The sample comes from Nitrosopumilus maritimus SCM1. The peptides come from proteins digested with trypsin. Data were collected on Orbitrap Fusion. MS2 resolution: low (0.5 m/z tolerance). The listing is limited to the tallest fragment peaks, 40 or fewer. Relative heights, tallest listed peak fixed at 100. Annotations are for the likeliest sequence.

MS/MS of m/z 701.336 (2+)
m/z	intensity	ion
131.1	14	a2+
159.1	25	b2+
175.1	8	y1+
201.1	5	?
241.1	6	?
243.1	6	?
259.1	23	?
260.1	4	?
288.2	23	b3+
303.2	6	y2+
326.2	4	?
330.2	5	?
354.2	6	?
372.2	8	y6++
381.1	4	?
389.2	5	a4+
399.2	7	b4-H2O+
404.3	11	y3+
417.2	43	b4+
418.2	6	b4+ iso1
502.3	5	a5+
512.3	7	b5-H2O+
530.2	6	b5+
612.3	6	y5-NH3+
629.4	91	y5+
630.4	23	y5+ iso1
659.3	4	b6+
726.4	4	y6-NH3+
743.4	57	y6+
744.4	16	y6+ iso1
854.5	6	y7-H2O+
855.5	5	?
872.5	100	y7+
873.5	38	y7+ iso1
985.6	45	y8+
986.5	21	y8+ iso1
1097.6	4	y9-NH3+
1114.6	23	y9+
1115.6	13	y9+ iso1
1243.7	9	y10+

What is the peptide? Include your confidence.
SAEEIENPQTQR
Conf.: 99%
Other possibilities: -